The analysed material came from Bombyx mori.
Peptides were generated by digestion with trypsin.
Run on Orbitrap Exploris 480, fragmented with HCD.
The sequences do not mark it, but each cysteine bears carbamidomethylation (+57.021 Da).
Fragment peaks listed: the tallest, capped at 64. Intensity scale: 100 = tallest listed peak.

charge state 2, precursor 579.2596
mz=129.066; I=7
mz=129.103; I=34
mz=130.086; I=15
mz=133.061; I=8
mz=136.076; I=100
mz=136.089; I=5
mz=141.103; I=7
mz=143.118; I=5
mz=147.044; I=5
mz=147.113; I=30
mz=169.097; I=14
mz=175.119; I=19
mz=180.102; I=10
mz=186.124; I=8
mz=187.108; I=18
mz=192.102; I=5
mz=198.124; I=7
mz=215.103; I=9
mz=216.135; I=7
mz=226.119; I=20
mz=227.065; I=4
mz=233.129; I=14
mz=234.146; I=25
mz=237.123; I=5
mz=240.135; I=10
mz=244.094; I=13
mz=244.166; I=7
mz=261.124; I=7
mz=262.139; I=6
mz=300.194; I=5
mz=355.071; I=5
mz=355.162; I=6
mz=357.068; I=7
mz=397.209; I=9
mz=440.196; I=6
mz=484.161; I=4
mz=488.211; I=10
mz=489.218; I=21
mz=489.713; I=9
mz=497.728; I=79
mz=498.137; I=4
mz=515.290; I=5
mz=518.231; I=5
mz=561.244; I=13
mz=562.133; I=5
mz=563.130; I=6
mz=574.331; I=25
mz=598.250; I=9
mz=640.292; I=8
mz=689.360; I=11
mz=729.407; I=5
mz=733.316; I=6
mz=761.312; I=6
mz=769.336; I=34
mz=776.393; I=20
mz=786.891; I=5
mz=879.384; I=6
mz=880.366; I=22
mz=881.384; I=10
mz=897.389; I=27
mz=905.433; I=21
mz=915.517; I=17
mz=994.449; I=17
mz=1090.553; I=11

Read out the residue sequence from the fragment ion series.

The precursor m/z of 579.2596 at charge 2+ translates to a neutral mass of 1156.505 Da.

The y ions, taken from the C-terminus, build up from water plus a proton (19.018):
y1 147.113: +128.095 = K
y2 234.146: +87.033 = S
y3 397.209: +163.063 = Y
y5 640.292: +243.083 = possibly D + Q, or E + N, or G + W
y6 769.336: +129.044 = E
y7 897.389: +128.053 = Q
y8 994.449: +97.060 = P
Last y -> MH+ (whole peptide): 163.06 = Y

b series, reading in from the N-terminus, initial value a proton (1.007):
b2 261.124: +260.117 = possibly L/I + M(+15.99), or P + Y
b4 518.231: +257.107 = possibly A + W, or E + Q
b6 761.312: +243.081 = possibly D + Q, or E + N, or G + W
Mass difference, last b ion to MH+ minus H2O: 378.19 = an unassigned stretch

That gives YPQE{243.081}YSK; these steps do not settle the rest.

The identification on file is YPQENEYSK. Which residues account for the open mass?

NE weighs 243.086, for the gap of 243.081.
Peptide mass: 1156.504 Da (calculated).

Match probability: 99%
Annotated peaks: 147.113 is y1, 234.146 is y2, 397.209 is y3, 640.292 is y5, 769.336 is y6, 897.389 is y7, 994.449 is y8, 497.728 is y8(2+), 261.124 is b2, 518.231 is b4, 761.312 is b6, 129.103 is y1-H2O, 130.086 is y1-NH3, 216.135 is y2-H2O, 879.384 is y7-H2O, 880.366 is y7-NH3, 440.196 is y7-H2O(2+), 489.218 is y8-NH3(2+), 233.129 is a2, 733.316 is a6, 198.124 is internal PQ-CO, 226.119 is internal PQ, 244.094 is internal EN, 355.162 is internal PQE, 598.250 is internal PQENE, 136.076 is Imm-Y